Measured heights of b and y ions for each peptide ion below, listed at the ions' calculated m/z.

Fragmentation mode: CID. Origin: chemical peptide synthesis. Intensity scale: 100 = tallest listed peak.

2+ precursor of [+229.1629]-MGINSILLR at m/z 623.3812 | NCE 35
885.552=100 "y8"
845.475=93 "b6"
958.559=92 "b7"
1071.643=75 "b8"
732.391=45 "b5"
715.446=39 "y6"
361.211=33 "b1"
531.316=27 "b3"
414.769=23 "y7(2+)"
645.359=21 "b4"
828.530=21 "y7"
418.232=20 "b2"
601.403=17 "y5"
401.287=10 "y3"
514.371=7 "y4"
288.203=6 "y2"
175.119=4 "y1"
301.205=1 "y5(2+)"

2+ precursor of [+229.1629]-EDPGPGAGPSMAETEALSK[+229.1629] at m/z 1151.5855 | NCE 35
474.240=100 "b2"
1828.931=87 "y17"
914.969=39 "y17(2+)"
1449.746=28 "y12"
853.425=20 "b7"
877.519=17 "y6"
1077.599=17 "y8"
1392.724=14 "y11"
910.447=12 "b8"
1674.857=12 "y15"
647.429=11 "y4"
376.276=10 "y1"
463.308=10 "y2"
628.314=9 "b4"
782.388=9 "b6"
1006.562=8 "y7"
1425.652=8 "b13"
866.443=7 "y16(2+)"
972.483=7 "y18(2+)"
576.392=6 "y3"
1094.532=6 "b10"
1520.783=6 "y13"
1655.742=6 "b15"
359.213=5 "b1"
648.339=5 "y10(2+)"
776.472=5 "y5"
1007.500=5 "b9"
1225.572=5 "b11"
1296.609=5 "b12"
1839.863=5 "b17"
571.292=4 "b3"
1208.639=4 "y9"
1731.878=4 "y16"
1577.804=3 "y14"
1726.779=3 "b16"
725.367=2 "b5"
1295.671=2 "y10"
1926.895=2 "b18"
1943.958=2 "y18"

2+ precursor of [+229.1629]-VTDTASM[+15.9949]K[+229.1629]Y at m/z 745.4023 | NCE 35
545.313=100 "b3"
945.491=57 "y6"
654.865=24 "b8(2+)"
1161.566=21 "y8"
329.239=19 "b1"
717.398=12 "b5"
646.361=11 "b4"
430.286=8 "b2"
539.339=8 "y2"
773.406=7 "y4"
844.444=6 "y5"
1060.518=6 "y7"
804.430=5 "b6"
686.374=3 "y3"
951.465=3 "b7"
473.249=2 "y6(2+)"

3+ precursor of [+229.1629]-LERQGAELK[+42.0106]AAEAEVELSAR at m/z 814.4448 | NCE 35
648.877=100 "b9(2+)"
684.396=82 "b10(2+)"
884.515=74 "b6"
719.914=63 "b11(2+)"
1074.543=58 "y10"
784.436=53 "b12(2+)"
998.531=44 "b16(2+)"
874.463=38 "y8"
1145.580=35 "y11"
803.426=31 "y7"
779.410=26 "y14(2+)"
674.383=25 "y6"
507.283=23 "b7(2+)"
1003.505=23 "y9"
1055.073=20 "b17(2+)"
446.272=19 "y4"
756.457=16 "b4"
934.010=16 "b15(2+)"
1050.040=16 "y19(2+)"
563.825=13 "b8(2+)"
1013.558=13 "b7"
442.761=12 "b6(2+)"
1126.642=11 "b8"
1315.685=11 "y12"
575.315=10 "y5"
343.254=9 "b1"
628.398=7 "b3"
985.519=7 "y18(2+)"
573.293=6 "y11(2+)"
714.888=6 "y13(2+)"
1098.589=6 "b18(2+)"
907.468=5 "y17(2+)"
378.732=4 "b4(2+)"
407.243=3 "b5(2+)"
843.439=3 "y16(2+)"
1134.108=3 "b19(2+)"
1296.747=3 "b9"
1428.769=3 "y13"
1567.864=3 "b12"
1813.929=3 "y17"
333.188=2 "y3"
472.297=2 "b2"
658.346=2 "y12(2+)"
1367.784=2 "b10"
1685.870=2 "y16"
1628.849=1 "y15"

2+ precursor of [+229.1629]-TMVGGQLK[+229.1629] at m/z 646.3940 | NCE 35
731.461=100 "y5"
561.327=71 "b3"
376.276=52 "y1"
462.258=50 "b2"
830.530=50 "y6"
618.348=48 "b4"
961.570=44 "y7"
916.512=30 "b7"
803.428=29 "b6"
331.218=28 "b1"
489.360=28 "y2"
617.418=20 "y3"
674.440=20 "y4"
675.370=18 "b5"
481.289=2 "y7(2+)"
415.768=1 "y6(2+)"

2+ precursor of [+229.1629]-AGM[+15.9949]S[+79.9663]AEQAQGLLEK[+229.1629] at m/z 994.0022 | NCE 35
376.276=100 "y1"
1315.742=97 "y10"
788.508=95 "y5"
916.567=95 "y6"
505.318=74 "y2"
1115.662=65 "y8"
618.402=48 "y3"
1199.496=46 "b9"
1244.705=43 "y9"
872.342=42 "b6"
1611.729=38 "b13"
843.902=34 "y13(2+)"
1071.438=33 "b8"
1482.740=29 "y11"
731.486=27 "y4"
815.391=26 "y12(2+)"
358.229=15 "b2"
1369.602=14 "b11"
1686.797=13 "y13"
301.207=11 "b1"
1000.401=9 "b7"
1256.518=9 "b10"
658.375=7 "y10(2+)"
672.263=7 "b4"
743.300=7 "b5"
1629.776=7 "y12"
558.335=6 "y8(2+)"
987.604=2 "y7"

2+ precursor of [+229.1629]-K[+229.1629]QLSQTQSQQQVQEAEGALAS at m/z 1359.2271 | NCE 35
1214.645=100 "b18(2+)"
1271.187=89 "b19(2+)"
1306.706=73 "b20(2+)"
1150.616=72 "b16(2+)"
1050.576=49 "b14(2+)"
1272.768=46 "b7"
1086.095=40 "b15(2+)"
1179.127=38 "b17(2+)"
986.055=31 "b13(2+)"
922.026=29 "b12(2+)"
872.491=25 "b11(2+)"
1843.044=18 "b12"
1043.661=12 "b5"
1487.858=12 "b9"
1615.917=10 "b10"
1743.975=10 "b11"
808.462=8 "b10(2+)"
828.571=8 "b3"
1144.709=8 "b6"
587.428=7 "b1"
715.487=6 "b2"
915.603=6 "b4"
1971.102=5 "b13"
875.411=2 "y9"
1359.800=2 "b8"

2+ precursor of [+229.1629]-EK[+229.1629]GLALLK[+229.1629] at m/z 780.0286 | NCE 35
600.926=100 "y7(2+)"
1183.781=97 "b7"
376.276=87 "y1"
1070.697=74 "b6"
489.360=57 "y2"
957.613=57 "b5"
843.586=53 "y6"
602.444=48 "y3"
673.481=47 "y4"
716.471=43 "b2"
886.576=36 "b4"
535.852=32 "b6(2+)"
1200.844=31 "y7"
592.394=29 "b7(2+)"
479.310=16 "b5(2+)"
359.213=11 "b1"
773.492=7 "b3"
786.565=7 "y5"
443.792=4 "b4(2+)"

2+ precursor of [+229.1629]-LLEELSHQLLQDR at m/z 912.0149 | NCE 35
714.424=100 "b4"
585.381=88 "b3"
827.508=81 "b5"
1238.649=81 "y10"
1648.911=81 "b12"
1109.606=78 "y9"
1480.775=66 "y12"
996.522=59 "y8"
343.254=50 "b1"
590.332=50 "b8(2+)"
1179.657=49 "b8"
1367.691=49 "y11"
772.431=47 "y6"
456.338=46 "b2"
703.416=41 "b10(2+)"
644.373=40 "y5"
824.959=26 "b12(2+)"
1051.599=26 "b7"
646.874=25 "b9(2+)"
531.289=24 "y4"
1292.741=22 "b9"
1405.825=22 "b10"
914.540=21 "b6"
684.349=15 "y11(2+)"
740.891=13 "y12(2+)"
767.446=13 "b11(2+)"
526.303=12 "b7(2+)"
418.204=10 "y3"
290.146=9 "y2"
619.828=7 "y10(2+)"
1533.884=7 "b11"
455.249=3 "y7(2+)"
555.307=3 "y9(2+)"
386.719=1 "y6(2+)"